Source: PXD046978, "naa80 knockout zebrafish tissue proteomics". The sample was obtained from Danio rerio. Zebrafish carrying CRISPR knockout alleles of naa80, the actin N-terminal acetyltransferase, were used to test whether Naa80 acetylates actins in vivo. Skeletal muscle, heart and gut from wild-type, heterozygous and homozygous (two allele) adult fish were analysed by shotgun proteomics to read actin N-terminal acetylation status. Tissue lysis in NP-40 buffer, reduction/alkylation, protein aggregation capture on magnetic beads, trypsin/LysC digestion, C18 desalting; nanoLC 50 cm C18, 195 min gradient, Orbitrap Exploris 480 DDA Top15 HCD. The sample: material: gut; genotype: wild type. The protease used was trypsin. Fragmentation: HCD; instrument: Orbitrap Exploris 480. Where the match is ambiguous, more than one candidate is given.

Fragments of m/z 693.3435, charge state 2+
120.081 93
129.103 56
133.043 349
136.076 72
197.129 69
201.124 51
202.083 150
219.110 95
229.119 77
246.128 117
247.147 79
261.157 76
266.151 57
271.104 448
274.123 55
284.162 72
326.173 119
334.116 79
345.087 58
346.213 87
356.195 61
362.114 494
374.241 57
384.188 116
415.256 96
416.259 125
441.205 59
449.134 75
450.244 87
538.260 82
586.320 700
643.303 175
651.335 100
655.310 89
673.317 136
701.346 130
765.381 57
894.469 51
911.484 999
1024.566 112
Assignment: SNC(cam)LPLDPDLNK (99%)
Elemental formula: C58H96N16O21S
Mass error: +4.9 ppm
Explained intensity: 62%
Backbone bonds with an ion: 7 of 11
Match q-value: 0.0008
Observed mass: 1384.672 Da
Order not fixed by the main ion series: S1-N2, P5-L6, P8-D9, N11-K12
Fragment ions: y8 at 911.48, y5 at 586.32, b3 at 362.11, immonium C(cam) at 133.04, b2 at 202.08, y6 at 701.35, int PLD at 326.17, int C(cam)L-CO at 246.13, y9 at 1024.57, int PLDPDL at 651.34, a3 at 334.12, int LD at 229.12, y2 at 261.16, b3-NH3 at 345.09, y3 at 374.24, y1-H2O at 129.10, int C(cam)L at 274.12, int LD-CO at 201.12